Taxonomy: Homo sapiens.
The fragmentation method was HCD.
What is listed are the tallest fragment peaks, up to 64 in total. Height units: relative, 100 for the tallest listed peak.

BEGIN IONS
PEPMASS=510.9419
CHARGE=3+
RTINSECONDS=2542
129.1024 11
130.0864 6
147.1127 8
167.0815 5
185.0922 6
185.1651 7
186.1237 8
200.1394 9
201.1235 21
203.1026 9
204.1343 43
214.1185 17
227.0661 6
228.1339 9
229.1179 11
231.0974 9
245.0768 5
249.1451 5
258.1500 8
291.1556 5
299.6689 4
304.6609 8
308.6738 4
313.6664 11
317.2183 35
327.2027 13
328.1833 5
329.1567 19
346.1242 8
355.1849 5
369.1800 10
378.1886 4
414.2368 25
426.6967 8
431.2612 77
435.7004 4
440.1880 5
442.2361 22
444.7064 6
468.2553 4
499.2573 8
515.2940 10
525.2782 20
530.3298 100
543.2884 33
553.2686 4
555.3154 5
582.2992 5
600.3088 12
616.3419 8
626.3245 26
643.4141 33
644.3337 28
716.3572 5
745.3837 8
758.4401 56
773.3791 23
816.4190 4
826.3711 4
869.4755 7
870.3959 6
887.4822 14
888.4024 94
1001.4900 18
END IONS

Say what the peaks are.
m/z 147.1127: y1 +K
m/z 204.1343: y2 +G
m/z 317.2183: y3 +L
m/z 431.2612: y4 +N
m/z 530.3298: y5 +V
m/z 643.4141: y6 +L
m/z 758.4401: y7 +D
m/z 887.4822: y8 +E
m/z 329.1567: b3 +GDR
m/z 442.2361: b4 +L
m/z 543.2884: b5 +T
m/z 644.3337: b6 +T
m/z 773.3791: b7 +E
m/z 888.4024: b8 +D
m/z 444.7064: b8++
m/z 1001.4900: b9 +L
m/z 129.1024: y1-H2O
m/z 130.0864: y1-NH3
m/z 186.1237: y2-H2O
m/z 414.2368: y4-NH3
m/z 869.4755: y8-H2O
m/z 525.2782: b5-H2O
m/z 626.3245: b6-H2O
m/z 313.6664: b6-H2O++
m/z 378.1886: b7-H2O++
m/z 870.3959: b8-H2O
m/z 435.7004: b8-H2O++
m/z 515.2940: a5
m/z 616.3419: a6
m/z 745.3837: a7
m/z 185.0922: TT-H2O internal
m/z 200.1394: NL-CO internal
m/z 201.1235: DL-CO internal
m/z 203.1026: TT internal
m/z 214.1185: VN internal
m/z 227.0661: ED-H2O internal
m/z 228.1339: NL internal
m/z 229.1179: DL internal
m/z 231.0974: TE internal
m/z 245.0768: ED internal
m/z 327.2027: LVN internal
m/z 346.1242: TED internal

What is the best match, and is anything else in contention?
GDRLTTEDLVNLGK
Chance of being right: 99%

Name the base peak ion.
m/z 530.3298 is assigned as y5, that is, the last 5 residues (VNLGK), charge 1+.

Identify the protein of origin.
Histidine ammonia-lyase (HAL, P42357), residues 118 to 131.